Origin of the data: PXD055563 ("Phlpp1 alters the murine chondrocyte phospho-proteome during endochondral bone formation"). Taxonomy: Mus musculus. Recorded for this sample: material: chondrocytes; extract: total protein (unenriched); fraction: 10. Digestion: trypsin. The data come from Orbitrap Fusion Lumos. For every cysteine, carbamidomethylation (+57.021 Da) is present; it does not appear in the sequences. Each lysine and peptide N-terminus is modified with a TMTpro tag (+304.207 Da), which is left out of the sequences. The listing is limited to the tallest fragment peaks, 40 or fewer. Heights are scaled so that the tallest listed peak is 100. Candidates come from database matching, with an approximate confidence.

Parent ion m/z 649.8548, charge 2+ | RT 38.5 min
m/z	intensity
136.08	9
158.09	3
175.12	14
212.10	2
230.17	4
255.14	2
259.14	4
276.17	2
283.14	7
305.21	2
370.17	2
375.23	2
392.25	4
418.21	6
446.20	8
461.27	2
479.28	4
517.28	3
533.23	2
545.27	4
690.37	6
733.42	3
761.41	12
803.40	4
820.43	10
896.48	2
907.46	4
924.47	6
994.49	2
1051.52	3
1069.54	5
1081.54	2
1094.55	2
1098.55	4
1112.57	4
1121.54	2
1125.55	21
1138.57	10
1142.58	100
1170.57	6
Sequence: SSPGGAYVTR, firm, 99%
Modified residues: only the fixed ones
Monoisotopic mass: 1297.6951 Da
Precursor mass error: -0.0 ppm
Share of listed intensity explained: 39%
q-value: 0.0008
Source protein: Vimentin (Vim, P20152)
Taxon: Mus musculus
Identified fragments: 136.08 (imm(Y)), 158.09 (y1-NH3), 175.12 (y1), 212.10 (internal PGG), 259.14 (y2-NH3), 276.17 (y2), 283.14 (internal PGGA), 305.21 (whole tag), 375.23 (y3), 392.25 (b1), 446.20 (internal PGGAY), 461.27 (b2-H2O), 479.28 (b2), 545.27 (internal PGGAYV), 690.37 (b5), 733.42 (a6), 761.41 (b6), 803.40 (y8-NH3), 820.43 (y8), 896.48 (a7), 907.46 (y9), 924.47 (b7)